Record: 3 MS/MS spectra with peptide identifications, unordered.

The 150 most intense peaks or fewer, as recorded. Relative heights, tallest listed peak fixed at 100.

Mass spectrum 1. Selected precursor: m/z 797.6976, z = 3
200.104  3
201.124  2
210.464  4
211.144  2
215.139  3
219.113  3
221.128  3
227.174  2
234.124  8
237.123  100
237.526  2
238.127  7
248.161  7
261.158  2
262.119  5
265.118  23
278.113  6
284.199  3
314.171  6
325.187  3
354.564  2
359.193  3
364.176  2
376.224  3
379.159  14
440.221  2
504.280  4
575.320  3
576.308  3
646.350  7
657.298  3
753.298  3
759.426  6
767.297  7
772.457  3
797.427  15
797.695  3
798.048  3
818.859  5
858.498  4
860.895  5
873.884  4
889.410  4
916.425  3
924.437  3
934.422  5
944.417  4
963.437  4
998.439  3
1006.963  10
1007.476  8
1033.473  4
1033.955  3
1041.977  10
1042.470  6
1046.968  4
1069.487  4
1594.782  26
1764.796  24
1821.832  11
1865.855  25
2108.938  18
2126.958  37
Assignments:
mz,ion
248.161,y2
376.224,y3
504.280,y4
575.320,y5
646.350,y6
759.426,y7
858.498,y8
1764.796,y16
1865.855,y17
1006.963,y18^2
2126.958,y19
265.118,b2
379.159,b3
359.193,y3-NH3
873.884,y16-H2O^2
924.437,y17-H2O^2
998.439,y18-NH3^2
2108.938,y19-H2O
237.123,a2
797.695,precursor^3
200.104,AQ internal
234.124,NF-CO internal
262.119,NF internal
278.113,YN internal
238.127,a2 isotope
Peptide matches:
1. TYNFTGFTEGFTEVLAAQQTK with a calcium ion in place of two protons (+37.947 Da) (unlocalised)	90%
Neutral mass: 2390.071 Da

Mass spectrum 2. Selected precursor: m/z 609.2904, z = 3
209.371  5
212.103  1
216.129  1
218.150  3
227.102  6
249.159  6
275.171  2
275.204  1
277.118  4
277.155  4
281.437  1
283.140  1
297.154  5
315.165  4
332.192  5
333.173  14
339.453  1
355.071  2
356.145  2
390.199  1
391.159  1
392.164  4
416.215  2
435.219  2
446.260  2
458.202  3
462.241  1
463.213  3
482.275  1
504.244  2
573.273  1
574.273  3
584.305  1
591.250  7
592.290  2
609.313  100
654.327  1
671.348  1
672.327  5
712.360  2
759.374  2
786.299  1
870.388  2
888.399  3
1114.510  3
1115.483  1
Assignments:
mz,ion
218.150,y2
275.171,y3
390.199,y4
504.244,y5
672.327,y7
759.374,y8
888.399,y9
1114.510,y11
315.165,b3
416.215,b4
584.305,b6
712.360,b7
870.388,y9-H2O
297.154,b3-H2O
283.140,PAN internal
356.145,PEE internal
Peptide matches:
1. GKETPAQPEESPANN[Deamidated]GAK	98%
Elemental formula: C75H120N22O31
Neutral mass: 1824.849 Da

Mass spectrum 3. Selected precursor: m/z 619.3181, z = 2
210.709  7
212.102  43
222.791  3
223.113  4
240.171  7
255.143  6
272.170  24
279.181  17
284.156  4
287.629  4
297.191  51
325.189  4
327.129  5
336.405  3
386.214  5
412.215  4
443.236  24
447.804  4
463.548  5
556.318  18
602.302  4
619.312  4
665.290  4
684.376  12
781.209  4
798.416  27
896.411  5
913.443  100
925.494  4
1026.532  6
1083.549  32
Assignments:
mz,ion
272.170,y2
386.214,y3
443.236,y4
556.318,y5
684.376,y6
798.416,y7
913.443,y8
1026.532,y9
1083.549,y10
212.102,b3
325.189,b4
255.143,y2-NH3
896.411,y8-NH3
665.290,b7-NH3
297.191,a4
619.312,precursor^2
Peptide matches:
1. GPGIN[Deamidated]NQLGNPR	98%
Elemental formula: C51H84N18O18
Neutral mass: 1236.622 Da

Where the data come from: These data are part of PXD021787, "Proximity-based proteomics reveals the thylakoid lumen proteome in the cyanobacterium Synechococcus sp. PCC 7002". Species in the dataset: Synechococcus sp. and Picosynechococcus sp. PCC 7002. The proteins underwent trypsin digestion. Measurements were performed with Q Exactive HF-X as the instrument. Note that fragments of known charge are reported as if singly charged.